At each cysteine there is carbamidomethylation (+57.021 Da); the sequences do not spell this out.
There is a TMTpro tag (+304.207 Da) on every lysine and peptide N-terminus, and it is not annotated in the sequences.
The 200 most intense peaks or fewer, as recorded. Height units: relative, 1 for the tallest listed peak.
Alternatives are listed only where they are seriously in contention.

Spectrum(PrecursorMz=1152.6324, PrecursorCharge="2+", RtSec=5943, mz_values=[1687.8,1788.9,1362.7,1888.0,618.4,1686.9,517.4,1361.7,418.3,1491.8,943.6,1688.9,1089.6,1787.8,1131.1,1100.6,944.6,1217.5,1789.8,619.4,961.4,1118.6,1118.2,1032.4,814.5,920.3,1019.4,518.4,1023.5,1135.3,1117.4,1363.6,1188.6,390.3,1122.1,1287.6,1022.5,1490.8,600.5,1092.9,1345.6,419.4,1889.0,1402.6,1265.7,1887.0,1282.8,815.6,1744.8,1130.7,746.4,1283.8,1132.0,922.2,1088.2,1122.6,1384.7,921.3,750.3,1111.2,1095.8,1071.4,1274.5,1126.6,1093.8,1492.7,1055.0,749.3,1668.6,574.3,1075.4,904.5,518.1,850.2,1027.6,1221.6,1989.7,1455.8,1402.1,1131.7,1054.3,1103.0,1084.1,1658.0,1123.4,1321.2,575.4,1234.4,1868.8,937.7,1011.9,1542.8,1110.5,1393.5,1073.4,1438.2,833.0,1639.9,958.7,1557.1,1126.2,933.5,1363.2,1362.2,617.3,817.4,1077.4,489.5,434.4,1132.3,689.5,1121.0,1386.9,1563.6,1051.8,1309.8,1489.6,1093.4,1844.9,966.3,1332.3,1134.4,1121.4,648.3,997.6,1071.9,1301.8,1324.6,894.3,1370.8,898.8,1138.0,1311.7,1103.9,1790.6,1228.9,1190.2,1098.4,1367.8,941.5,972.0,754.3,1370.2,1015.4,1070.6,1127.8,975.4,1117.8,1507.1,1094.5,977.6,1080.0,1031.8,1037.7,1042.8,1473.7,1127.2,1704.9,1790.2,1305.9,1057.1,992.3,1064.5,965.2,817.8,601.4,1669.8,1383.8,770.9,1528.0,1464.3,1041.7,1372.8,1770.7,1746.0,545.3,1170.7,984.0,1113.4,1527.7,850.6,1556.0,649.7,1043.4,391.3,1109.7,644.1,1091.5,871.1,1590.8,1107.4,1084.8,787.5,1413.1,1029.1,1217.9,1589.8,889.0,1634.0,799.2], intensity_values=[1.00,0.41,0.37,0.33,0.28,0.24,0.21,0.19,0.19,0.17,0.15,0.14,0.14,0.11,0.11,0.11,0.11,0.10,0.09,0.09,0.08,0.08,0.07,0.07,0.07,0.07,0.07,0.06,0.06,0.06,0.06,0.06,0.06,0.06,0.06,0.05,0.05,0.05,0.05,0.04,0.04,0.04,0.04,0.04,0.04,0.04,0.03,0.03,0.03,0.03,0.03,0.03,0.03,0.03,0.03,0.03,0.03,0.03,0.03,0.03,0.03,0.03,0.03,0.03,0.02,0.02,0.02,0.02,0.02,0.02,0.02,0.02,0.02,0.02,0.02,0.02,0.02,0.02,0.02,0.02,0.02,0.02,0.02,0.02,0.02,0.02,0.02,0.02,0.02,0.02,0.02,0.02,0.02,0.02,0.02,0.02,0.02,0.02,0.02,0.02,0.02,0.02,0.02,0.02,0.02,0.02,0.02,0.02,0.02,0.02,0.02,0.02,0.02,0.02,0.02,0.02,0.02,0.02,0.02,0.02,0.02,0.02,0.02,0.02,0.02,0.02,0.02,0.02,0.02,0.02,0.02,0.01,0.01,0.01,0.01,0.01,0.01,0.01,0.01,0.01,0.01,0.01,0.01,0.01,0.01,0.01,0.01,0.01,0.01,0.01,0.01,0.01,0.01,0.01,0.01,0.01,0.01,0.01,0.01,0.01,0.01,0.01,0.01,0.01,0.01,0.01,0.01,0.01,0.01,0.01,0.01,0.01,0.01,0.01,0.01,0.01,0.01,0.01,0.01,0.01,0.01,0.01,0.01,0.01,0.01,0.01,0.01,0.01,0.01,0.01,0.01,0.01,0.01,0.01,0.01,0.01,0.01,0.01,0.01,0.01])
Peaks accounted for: 749.3 is y(5), 1361.7 is y(11), 1490.8 is y(12) +E, 1686.9 is y(14) +PV, 1787.8 is y(15) +T, 1887.0 is y(16) +V, 418.3 is b(1) +L, 517.4 is b(2) +V, 618.4 is b(3) +T, 814.5 is b(5) +PV, 943.6 is b(6) +E, 1282.8 is b(9) +PLE, 904.5 is y(7)-NH3, 600.5 is b(3)-H2O, 390.3 is a(1), 419.4 is b(1) iso1, 601.4 is b(3)-H2O iso1, 619.4 is b(3) iso1, 815.6 is b(5) iso1, 944.6 is b(6) iso1, 1283.8 is b(9) iso1
Match: LVTPVEPLETATTWTWR
ID confidence: 0.98
Precursor error: +0.7 ppm; Matched intensity: 23%; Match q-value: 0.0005; Source protein: Aldose epimerase family protein (KY5_4252, A0A291QBU5); Location: 247-263; Measured neutral mass: 2303.250 Da

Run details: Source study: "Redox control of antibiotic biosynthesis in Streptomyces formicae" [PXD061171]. This sample is of Streptomyces formicae origin. Sample conditions: material: whole-cell biomass; medium: SFM agar; time: 5 days growth. Protease for the digest: trypsin. The instrument in this experiment was Orbitrap Eclipse; ions were fragmented by CID. MS2 resolution: low (0.5 m/z tolerance).